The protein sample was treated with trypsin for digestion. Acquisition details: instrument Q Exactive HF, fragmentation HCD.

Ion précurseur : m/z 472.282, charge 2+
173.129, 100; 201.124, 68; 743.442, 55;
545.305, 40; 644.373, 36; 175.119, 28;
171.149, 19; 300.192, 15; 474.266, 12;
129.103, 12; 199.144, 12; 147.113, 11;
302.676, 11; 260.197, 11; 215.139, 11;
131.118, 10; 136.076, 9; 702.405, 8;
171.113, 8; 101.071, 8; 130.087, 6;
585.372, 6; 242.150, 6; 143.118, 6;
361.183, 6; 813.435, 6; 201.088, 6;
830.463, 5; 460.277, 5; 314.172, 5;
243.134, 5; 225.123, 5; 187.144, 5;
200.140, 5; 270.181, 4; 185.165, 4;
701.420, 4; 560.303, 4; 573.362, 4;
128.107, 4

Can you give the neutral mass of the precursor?
Evaluating 2 × (m/z − 1.00728) gives 942.549 Da.

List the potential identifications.
TVVVAIADR [secure, 99%]

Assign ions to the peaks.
{"143.118": "VA-CO internal", "171.113": "VA internal", "171.149": "VV-CO internal", "173.129": "a2", "175.119": "y1", "199.144": "VV internal", "201.124": "b2", "270.181": "VVA internal", "300.192": "b3", "361.183": "y3", "474.266": "y4", "545.305": "y5", "644.373": "y6", "743.442": "y7"}

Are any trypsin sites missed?
No missed cleavages.

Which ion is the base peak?
The peak at m/z 173.129 is the ion a2, which here means the first 2 residues (TV), charge 1+, minus CO.